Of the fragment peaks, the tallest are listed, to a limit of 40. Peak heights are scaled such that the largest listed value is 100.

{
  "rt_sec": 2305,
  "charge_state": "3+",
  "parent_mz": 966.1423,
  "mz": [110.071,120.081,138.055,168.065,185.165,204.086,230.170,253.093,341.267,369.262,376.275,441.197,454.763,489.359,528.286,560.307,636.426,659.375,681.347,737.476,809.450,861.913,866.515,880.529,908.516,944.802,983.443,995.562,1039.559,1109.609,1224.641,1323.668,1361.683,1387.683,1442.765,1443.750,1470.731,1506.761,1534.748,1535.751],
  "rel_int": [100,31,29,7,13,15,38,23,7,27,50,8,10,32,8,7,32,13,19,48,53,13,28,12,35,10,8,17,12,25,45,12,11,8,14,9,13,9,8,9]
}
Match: (+229.16)-RPEVDVMC(+57.02)TAFHDNEETFLK(+229.16)
Conf.: strong, 90%
Error: -8.6 ppm
Intensity explained: 59%
Cleavages seen: 9 of 19
Taxon: Homo sapiens
Cleavage: one end was not made by the enzyme
Order taken from the database: R1-F11
Fragment annotation: {"110.071": "immonium H", "120.081": "immonium F", "230.170": "intact tag", "253.093": "int. HD", "376.275": "y1", "441.197": "int. PEVD", "489.359": "y2", "636.426": "y3", "681.347": "y9 2+", "737.476": "y4", "866.515": "y5", "995.562": "y6", "1109.609": "y7", "1224.641": "y8", "1361.683": "y9", "1535.751": "b11"}

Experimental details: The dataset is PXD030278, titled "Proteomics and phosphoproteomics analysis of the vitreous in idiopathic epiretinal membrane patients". This sample is of Homo sapiens origin. The study characterizes the vitreous proteome and phosphoproteome of patients with idiopathic epiretinal membrane, compared with patients with idiopathic macular hole as controls, to find fibrosis-related biomarkers and therapeutic targets. Samples were TMT-labelled and pooled, with parallel reaction monitoring used for verification. Conditions of this sample: material: vitreous humor. Digested with trypsin. The fragmentation method was HCD, and the measurements were made on Orbitrap Exploris 480.